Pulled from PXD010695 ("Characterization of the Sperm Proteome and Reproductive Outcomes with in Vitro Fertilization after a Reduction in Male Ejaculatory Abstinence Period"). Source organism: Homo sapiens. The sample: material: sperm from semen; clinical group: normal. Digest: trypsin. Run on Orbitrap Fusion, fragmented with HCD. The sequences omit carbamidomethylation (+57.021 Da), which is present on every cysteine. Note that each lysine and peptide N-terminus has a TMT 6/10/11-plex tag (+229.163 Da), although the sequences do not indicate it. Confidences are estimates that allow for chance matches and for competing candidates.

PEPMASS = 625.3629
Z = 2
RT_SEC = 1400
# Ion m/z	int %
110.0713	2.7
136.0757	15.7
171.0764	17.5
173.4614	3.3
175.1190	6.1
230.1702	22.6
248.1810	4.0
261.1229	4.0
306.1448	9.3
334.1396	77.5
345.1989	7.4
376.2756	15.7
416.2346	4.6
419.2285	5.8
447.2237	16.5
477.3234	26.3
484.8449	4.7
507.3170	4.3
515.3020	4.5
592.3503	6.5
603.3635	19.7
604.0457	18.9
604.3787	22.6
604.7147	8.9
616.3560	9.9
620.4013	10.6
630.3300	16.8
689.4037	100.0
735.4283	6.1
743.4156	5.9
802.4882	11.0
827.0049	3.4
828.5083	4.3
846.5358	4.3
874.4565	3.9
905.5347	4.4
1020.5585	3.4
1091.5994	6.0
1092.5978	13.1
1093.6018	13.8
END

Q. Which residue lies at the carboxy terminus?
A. Residue: lysine (K).

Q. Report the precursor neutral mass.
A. The value is 1248.711 Da, the product of (m/z − 1.00728) and 2.

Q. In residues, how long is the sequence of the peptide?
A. 7 residues long.

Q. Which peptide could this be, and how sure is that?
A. {"DAVDLMK": "99%"}

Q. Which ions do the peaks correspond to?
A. cleaved tag (230.1702), b1 (345.1989), y1 (376.2756), b2 (416.2346), y2 (507.3170), b3 (515.3020), prec-H2O++ (616.3560), y3 (620.4013), b4 (630.3300), y4 (735.4283), b5 (743.4156), b6 (874.4565), y6 (905.5347)

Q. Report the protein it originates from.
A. Serine hydrolase BPHL (BPHL, Q86WA6), residues 120 to 126.

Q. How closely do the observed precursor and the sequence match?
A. The m/z should be 625.3650 in theory, so the error is -3.3 ppm.